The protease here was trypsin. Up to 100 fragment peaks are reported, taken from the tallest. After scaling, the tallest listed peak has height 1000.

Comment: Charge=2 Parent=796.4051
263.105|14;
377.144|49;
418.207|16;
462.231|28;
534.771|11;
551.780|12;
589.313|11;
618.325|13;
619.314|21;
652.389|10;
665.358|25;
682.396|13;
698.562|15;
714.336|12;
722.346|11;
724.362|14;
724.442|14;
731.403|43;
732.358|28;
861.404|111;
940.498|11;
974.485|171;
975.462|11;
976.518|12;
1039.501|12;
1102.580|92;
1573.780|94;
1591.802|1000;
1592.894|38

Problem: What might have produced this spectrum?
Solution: FDNIKIENTVENR
Probability: 99%

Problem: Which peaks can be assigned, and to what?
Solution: [(418.21, "y3"), (732.36, "y6"), (861.40, "y7"), (1102.58, "y9"), (665.36, "y11++"), (263.11, "b2"), (377.14, "b3"), (618.33, "b5"), (731.40, "b6"), (974.49, "b8"), (1591.80, "parent")]

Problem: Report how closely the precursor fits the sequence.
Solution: The error is -2.8 ppm relative to the theoretical m/z of 796.4074.

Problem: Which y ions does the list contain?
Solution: y3, y6, y7, y9 and y11.

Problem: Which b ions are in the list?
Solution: b2, b3, b5, b6 and b8.